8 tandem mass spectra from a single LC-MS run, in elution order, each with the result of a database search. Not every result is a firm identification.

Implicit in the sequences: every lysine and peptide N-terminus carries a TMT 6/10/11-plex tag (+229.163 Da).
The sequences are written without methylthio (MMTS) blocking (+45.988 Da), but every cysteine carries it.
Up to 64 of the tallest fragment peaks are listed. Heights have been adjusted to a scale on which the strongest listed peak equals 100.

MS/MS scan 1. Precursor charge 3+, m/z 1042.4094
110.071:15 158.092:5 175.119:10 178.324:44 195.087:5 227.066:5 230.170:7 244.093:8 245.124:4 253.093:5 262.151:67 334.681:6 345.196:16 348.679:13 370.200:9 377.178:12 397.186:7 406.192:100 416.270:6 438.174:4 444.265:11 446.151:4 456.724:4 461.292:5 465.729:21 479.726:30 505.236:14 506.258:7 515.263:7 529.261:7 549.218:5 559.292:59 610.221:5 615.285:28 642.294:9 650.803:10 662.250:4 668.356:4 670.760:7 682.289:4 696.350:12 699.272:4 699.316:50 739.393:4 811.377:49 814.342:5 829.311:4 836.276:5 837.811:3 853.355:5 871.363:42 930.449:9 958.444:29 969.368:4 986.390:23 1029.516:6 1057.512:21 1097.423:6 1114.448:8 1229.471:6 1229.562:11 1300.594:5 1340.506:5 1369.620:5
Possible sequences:
* DVDHDFVGDACDSDQDQDGDGHQDSR at M+2 (confidence 0.98)
Neutral mass: 3124.206 Da (M+2 peak)
Stretches of unproven order: G8-D9, D12-Q15
Ion assignments: 175.119 y1+ | 262.151 y2+ | 377.178 y3+ | 505.236 y4+ | 642.294 y5+ | 699.316 y6+ | 814.342 y7+ | 871.363 y8+ | 986.390 y9+ | 1114.448 y10+ | 1229.471 y11+ | 837.811 y15++ | 345.196 b1+ | 444.265 b2+ | 559.292 b3+ | 696.350 b4+ | 348.679 b4++ | 811.377 b5+ | 406.192 b5++ | 958.444 b6+ | 479.726 b6++ | 1057.512 b7+ | 529.261 b7++ | 1229.562 b9+ | 615.285 b9++ | 1300.594 b10+ | 650.803 b10++ | 158.092 y1-NH3+ | 245.124 y2-NH3+ | 682.289 y6-NH3+ | 853.355 y8-H2O+ | 969.368 y9-NH3+ | 1097.423 y10-NH3+ | 549.218 y10-NH3++ | 670.760 y12-NH3++ | 397.186 b5-H2O++ | 416.270 a2+ | 668.356 a4+ | 930.449 a6+ | 1029.516 a7+ | 195.087 internal GH | 244.093 internal DQ | 253.093 internal DH | 438.174 internal DGHQ | 446.151 internal DSDQ | 110.071 H immonium | 230.170 cleaved tag

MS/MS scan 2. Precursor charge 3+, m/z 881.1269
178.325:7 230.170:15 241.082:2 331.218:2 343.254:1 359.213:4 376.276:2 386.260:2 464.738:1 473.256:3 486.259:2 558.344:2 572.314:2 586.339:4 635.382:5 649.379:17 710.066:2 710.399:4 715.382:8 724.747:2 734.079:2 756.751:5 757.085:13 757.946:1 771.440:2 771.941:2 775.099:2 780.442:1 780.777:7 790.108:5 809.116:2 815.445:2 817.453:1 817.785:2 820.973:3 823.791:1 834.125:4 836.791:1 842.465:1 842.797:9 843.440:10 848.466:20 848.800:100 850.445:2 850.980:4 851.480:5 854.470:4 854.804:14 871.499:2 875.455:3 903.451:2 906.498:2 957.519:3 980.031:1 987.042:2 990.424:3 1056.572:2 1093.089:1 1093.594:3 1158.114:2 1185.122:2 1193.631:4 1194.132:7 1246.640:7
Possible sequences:
* ENLEQPKPFVTTERAS(ph)VTG (confidence 0.60)
* ENLEQPKPFVTTERASVT(ph)G (confidence 0.35)
These differ only in where the modification sits.
Neutral mass: 2640.359 Da
Ion assignments, assuming the first: 359.213 b1+ | 473.256 b2+ | 586.339 b3+ | 715.382 b4+ | 843.440 b5+ | 649.379 b7++ | 771.440 b9++ | 820.973 b10++ | 871.499 b11++ | 572.314 y6-H3PO4+ | 903.451 y9-H3PO4+ | 1246.640 y12-H3PO4+ | 850.980 y14-H3PO4++ | 1093.089 y18-H3PO4++ | 331.218 a1+ | 558.344 a3+ | 815.445 a5+ | 848.466 prec-H3PO4+++ | 875.455 prec-NH3+++ | 230.170 cleaved tag | 771.941 b9++ 13C | 851.480 y14-H3PO4++ 13C | 1093.594 y18-H3PO4++ 13C

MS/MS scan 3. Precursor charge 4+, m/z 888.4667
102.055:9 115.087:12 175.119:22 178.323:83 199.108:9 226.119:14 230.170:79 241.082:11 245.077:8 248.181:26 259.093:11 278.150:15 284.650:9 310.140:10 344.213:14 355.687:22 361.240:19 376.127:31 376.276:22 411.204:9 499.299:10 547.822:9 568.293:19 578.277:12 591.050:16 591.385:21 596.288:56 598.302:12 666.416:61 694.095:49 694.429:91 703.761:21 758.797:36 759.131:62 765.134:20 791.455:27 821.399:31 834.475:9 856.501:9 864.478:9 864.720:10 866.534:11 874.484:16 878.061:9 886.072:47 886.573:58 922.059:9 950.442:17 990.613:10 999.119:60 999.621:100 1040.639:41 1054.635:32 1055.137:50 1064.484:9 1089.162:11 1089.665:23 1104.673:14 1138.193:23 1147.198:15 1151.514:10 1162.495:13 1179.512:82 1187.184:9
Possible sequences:
* GGY(ph)SPQEGGDPPTPEPLKVTFKPQVR at M+2 (confidence 0.40)
* GGY(ph)SPQ(deam)EGGDPPTPEPLKVTFKPQVR at M+1 (confidence 0.15)
* none of these (confidence 0.45)
The extra dalton could be deamidation or an isotope peak.
Neutral mass: 3549.838 Da (M+2 peak)
Ion assignments, assuming the first: 175.119 y1+ | 499.299 y4+ | 1104.673 y7+ | 886.072 y11++ | 591.050 y11+++ | 999.119 y13++ | 666.416 y13+++ | 344.213 b2+ | 990.613 y13-NH3++ | 1040.639 y14-H2O++ | 1089.162 y15-H2O++ | 1089.665 y15-NH3++ | 1138.193 y16-NH3++ | 310.140 internal DPP | 102.055 E immonium | 230.170 cleaved tag | 591.385 y11+++ 13C | 886.573 y11++ 13C | 999.621 y13++ 13C

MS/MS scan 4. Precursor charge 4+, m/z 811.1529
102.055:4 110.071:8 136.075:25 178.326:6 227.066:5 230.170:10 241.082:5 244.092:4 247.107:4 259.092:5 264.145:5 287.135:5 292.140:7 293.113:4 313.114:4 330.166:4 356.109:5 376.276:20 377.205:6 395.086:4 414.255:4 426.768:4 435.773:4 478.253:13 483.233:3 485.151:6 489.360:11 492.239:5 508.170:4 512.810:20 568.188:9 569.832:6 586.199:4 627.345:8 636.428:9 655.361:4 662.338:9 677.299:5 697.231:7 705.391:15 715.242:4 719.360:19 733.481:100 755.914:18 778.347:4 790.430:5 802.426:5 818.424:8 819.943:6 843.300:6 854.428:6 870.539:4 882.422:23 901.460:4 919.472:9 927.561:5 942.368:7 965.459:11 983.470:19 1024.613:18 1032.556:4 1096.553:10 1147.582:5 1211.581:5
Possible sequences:
* M(ox)TPSGYTLDQCIQTGVDNPGHPFIK at M+2 (confidence 0.90)
* M(ox)TPSGYTLDQ(deam)CIQTGVDNPGHPFIK at M+1 (confidence 0.05)
The extra dalton could be deamidation or an isotope peak.
Neutral mass: 3240.582 Da (M+2 peak)
Stretches of unproven order: P3-S4, Q10-I12, G15-V16
Ion assignments, assuming the first: 376.276 y1+ | 489.360 y2+ | 636.428 y3+ | 733.481 y4+ | 870.539 y5+ | 435.773 y5++ | 927.561 y6+ | 1024.613 y7+ | 512.810 y7++ | 569.832 y8++ | 627.345 y9++ | 705.391 y11++ | 755.914 y12++ | 819.943 y13++ | 377.205 b1+ | 478.253 b2+ | 662.338 b4+ | 719.360 b5+ | 882.422 b6+ | 983.470 b7+ | 1096.553 b8+ | 1211.581 b9+ | 414.255 b2-CH4SO+ | 655.361 b5-CH4SO+ | 818.424 b6-CH4SO+ | 919.472 b7-CH4SO+ | 965.459 b7-H2O+ | 1032.556 b8-CH4SO+ | 1147.582 b9-CH4SO+ | 854.428 a6+ | 244.092 internal DQ | 287.135 internal QTG | 292.140 internal PGH | 330.166 internal TLD | 110.071 H immonium | 136.075 Y immonium | 230.170 cleaved tag

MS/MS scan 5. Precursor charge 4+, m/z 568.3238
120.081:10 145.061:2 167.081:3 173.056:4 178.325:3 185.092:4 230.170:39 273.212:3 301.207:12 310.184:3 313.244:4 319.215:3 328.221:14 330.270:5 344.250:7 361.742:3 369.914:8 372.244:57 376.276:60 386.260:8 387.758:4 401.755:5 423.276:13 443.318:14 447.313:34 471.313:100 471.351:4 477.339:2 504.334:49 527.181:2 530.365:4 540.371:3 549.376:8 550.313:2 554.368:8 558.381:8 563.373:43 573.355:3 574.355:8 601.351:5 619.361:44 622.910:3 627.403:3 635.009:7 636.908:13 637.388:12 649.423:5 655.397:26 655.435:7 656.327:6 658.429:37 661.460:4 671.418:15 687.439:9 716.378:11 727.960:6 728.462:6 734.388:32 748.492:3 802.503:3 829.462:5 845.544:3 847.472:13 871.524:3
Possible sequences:
* AAVPSIKFCLDN(deam)GAK at M+2 (confidence 0.90)
Neutral mass: 2269.266 Da (M+2 peak)
Stretches of unproven order: P4-S5, I6-K7
Ion assignments: 376.276 y1+ | 447.313 y2+ | 504.334 y3+ | 619.361 y4+ | 310.184 y4++ | 734.388 y5+ | 847.472 y6+ | 301.207 b1+ | 372.244 b2+ | 471.313 b3+ | 655.397 b5+ | 563.373 b7++ | 636.908 b8++ | 601.351 y4-H2O+ | 716.378 y5-H2O+ | 829.462 y6-H2O+ | 637.388 b5-H2O+ | 554.368 b7-H2O++ | 273.212 a1+ | 344.250 a2+ | 443.318 a3+ | 627.403 a5+ | 145.061 internal N(deam)G-CO | 167.081 internal PS-H2O | 173.056 internal N(deam)G | 185.092 internal PS | 471.351 internal IK | 540.371 internal SIK-H2O | 558.381 internal SIK | 655.435 internal PSIK | 802.503 internal PSIKF | 120.081 F immonium | 230.170 cleaved tag

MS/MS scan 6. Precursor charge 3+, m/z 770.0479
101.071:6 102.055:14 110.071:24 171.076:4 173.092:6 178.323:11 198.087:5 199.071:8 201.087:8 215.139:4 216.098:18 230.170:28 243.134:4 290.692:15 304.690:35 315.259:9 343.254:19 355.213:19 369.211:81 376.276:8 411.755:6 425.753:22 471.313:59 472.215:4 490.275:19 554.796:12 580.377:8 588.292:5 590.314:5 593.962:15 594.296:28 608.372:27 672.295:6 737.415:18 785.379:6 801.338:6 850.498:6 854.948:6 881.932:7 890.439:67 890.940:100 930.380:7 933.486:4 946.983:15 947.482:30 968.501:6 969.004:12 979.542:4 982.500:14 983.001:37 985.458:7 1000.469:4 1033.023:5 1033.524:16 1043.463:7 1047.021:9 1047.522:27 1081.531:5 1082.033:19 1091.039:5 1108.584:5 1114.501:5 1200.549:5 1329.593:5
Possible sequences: unassigned
Neutral mass: 2307.122 Da

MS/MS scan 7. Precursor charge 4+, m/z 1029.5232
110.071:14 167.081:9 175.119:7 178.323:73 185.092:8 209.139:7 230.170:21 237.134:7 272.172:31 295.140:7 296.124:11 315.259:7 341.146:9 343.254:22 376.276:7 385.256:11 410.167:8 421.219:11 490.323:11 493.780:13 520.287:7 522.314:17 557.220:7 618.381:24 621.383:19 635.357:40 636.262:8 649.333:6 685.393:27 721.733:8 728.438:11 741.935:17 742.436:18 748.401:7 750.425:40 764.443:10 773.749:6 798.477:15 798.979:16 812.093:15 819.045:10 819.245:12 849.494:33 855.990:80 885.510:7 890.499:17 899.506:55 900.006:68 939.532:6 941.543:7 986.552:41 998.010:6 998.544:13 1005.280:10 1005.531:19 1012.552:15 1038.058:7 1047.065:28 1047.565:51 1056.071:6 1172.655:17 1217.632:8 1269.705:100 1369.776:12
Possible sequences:
* LFQPSRPSLNLLDSPES(ph)PQDSQVPSVHVEVHLPR at M+1 (confidence 0.45)
* LFQPSRPSLNLLDSPESPQDS(ph)QVPSVHVEVHLPR at M+1 (confidence 0.30)
* LFQPSRPSLNLLDSPESPQ(deam)DS(ph)QVPSVHVEVHLPR (confidence 0.10)
* LFQPSRPSLNLLDSPESPQDS(ph)Q(deam)VPSVHVEVHLPR (confidence 0.05)
Neutral mass: 4114.064 Da (M+1 peak)
Ion assignments, assuming the first: 175.119 y1+ | 272.172 y2+ | 385.256 y3+ | 522.314 y4+ | 621.383 y5+ | 750.425 y6+ | 849.494 y7+ | 986.552 y8+ | 493.780 y8++ | 1172.655 y10+ | 1269.705 y11+ | 635.357 y11++ | 343.254 b1+ | 490.323 b2+ | 618.381 b3+ | 1369.776 b10+ | 685.393 b10++ | 741.935 b11++ | 798.477 b12++ | 855.990 b13++ | 899.506 b14++ | 1012.552 b16++ | 941.543 b6-NH3+ | 890.499 b14-H2O++ | 1047.065 b17-H3PO4++ | 315.259 a1+ | 167.081 internal PS-H2O | 185.092 internal PS | 209.139 internal VH-CO | 237.134 internal VH | 341.146 internal PQD | 421.219 internal PSVH | 520.287 internal PSVHV | 649.333 internal PSVHVE | 110.071 H immonium | 230.170 cleaved tag | 742.436 b11++ 13C | 798.979 b12++ 13C | 900.006 b14++ 13C | 1047.565 b17-H3PO4++ 13C

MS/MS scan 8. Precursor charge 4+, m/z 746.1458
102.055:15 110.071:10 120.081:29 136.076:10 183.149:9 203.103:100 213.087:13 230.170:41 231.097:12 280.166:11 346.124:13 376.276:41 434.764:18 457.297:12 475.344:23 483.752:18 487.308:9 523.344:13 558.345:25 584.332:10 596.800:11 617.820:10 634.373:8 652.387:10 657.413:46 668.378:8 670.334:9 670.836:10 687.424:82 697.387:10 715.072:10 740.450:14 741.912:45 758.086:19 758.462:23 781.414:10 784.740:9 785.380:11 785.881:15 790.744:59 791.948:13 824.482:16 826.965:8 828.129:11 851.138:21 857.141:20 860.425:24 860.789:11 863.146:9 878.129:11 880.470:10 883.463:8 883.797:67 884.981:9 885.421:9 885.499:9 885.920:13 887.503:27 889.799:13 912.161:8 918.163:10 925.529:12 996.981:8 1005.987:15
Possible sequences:
* NLTVTETQDAVFS(ph)VELTHPDVK (confidence 0.90)
Neutral mass: 2980.554 Da
Stretches of unproven order: N1-L2, T7-V14, E15-L16, P19-D20
Ion assignments: 376.276 y1+ | 475.344 y2+ | 687.424 y4+ | 824.482 y5+ | 925.529 y6+ | 584.332 y8++ | 457.297 b2+ | 558.345 b3+ | 657.413 b4+ | 758.462 b5+ | 887.503 b6+ | 668.378 y10-H3PO4++ | 741.912 y11-H3PO4++ | 826.965 y13-H3PO4++ | 740.450 b5-H2O+ | 102.055 E immonium | 110.071 H immonium | 120.081 F immonium | 230.170 cleaved tag

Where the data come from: The sample was sourced from Mus musculus. Sample conditions: strain: C57BL/6J; material: quadriceps muscle; extract: TiO2 phosphopeptide enrichment (acetyl-lysine flow-through); sex: male; mixed groups: young, aged, aged + Corylin, pooled reference. Protein cleavage by trypsin. MS instrument: Orbitrap Fusion Lumos.